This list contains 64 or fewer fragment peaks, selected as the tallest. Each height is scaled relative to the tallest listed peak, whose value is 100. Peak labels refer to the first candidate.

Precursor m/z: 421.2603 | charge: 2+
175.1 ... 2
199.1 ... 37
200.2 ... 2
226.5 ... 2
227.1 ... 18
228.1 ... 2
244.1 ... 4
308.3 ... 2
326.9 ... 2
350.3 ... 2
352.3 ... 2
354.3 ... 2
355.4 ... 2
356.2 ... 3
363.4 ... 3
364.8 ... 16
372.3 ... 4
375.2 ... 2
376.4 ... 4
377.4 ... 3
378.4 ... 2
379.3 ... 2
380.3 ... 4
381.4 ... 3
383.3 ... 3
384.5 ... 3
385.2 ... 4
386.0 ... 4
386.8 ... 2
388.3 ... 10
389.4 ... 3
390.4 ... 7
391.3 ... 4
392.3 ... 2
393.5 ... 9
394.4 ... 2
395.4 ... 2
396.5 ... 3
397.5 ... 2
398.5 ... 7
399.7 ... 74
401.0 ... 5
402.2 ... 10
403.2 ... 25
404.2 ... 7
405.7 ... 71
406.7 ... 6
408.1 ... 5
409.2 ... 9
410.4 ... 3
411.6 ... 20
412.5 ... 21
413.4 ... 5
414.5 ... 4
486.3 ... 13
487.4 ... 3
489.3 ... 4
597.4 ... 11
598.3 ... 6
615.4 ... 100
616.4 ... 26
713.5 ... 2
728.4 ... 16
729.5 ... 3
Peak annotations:
m/z 199.1: a2+
m/z 227.1: b2+
m/z 244.1: y2+
m/z 354.3: y3-H2O+
m/z 356.2: b3+
m/z 364.8: y6++
m/z 372.3: y3+
m/z 412.5: prec-H2O++
m/z 486.3: y4+
m/z 487.4: y4+ isotope
m/z 597.4: y5-H2O+
m/z 615.4: y5+
m/z 616.4: y5+ isotope
m/z 728.4: y6+
m/z 729.5: y6+ isotope
Assignment: IIENKPK
Match confidence: confident, 98%
Next best: none close
Modifications: none; Chemical formula: C38H68N10O11; Error: -1.0 ppm; Bond coverage: 5 of 6; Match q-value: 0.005; From protein: DNA topoisomerase 2-alpha (TOP2A, P11388); Residues: 1064-1070; Organism: Homo sapiens; Peptide ends: one end was not made by the enzyme; Order taken from the database: P6-K7

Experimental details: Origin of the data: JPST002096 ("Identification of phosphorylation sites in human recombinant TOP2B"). Source species: Homo sapiens. Recorded for this sample: strain: HEK293 (protein source); material: recombinant deubiquitinated TOP2B protein, gel band; treatment: none (ERK storage buffer); method: nano C18 LC-MS/MS, LTQ-Orbitrap Velos Pro, CID top-10. Protease: trypsin. Note that fragmentation was by CID. Fragment masses are of low resolution, good to about 0.5 m/z.